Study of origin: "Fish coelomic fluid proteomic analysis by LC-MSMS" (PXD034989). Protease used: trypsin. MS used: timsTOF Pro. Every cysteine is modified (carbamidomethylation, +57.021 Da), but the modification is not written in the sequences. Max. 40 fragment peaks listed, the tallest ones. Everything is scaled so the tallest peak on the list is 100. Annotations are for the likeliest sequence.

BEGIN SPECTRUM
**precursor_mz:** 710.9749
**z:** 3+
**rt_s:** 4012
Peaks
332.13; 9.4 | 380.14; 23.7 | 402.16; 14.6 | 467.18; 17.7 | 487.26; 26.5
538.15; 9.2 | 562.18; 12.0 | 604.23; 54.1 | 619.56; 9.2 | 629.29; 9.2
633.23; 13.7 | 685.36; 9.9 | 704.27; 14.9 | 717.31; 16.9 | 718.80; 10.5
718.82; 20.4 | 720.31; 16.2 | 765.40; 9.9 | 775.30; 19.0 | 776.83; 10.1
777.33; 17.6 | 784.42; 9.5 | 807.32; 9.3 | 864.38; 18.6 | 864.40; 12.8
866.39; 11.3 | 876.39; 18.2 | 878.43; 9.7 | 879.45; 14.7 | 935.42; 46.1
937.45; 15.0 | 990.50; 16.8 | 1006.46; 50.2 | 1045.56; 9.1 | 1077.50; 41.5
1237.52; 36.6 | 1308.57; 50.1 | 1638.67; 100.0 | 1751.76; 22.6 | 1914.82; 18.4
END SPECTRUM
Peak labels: 467.18 = y(3); 604.23 = y(4); 717.31 = y(5); 864.38 = y(6); 935.42 = y(7); 1006.46 = y(8); 1077.50 = y(9); 1237.52 = y(10); 1308.57 = y(11); 718.82 = y(13)^2; 1638.67 = y(15); 1751.76 = y(16); 876.39 = y(16)^2; 1914.82 = y(17); 380.14 = b(3)
Candidate: SEYISDGAACAAAFLHCCK - 0.99
Monoisotopic mass: 2129.8969 Da | Cleavages seen: 13 of 18 | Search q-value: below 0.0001 | Neutral mass: 2129.903 Da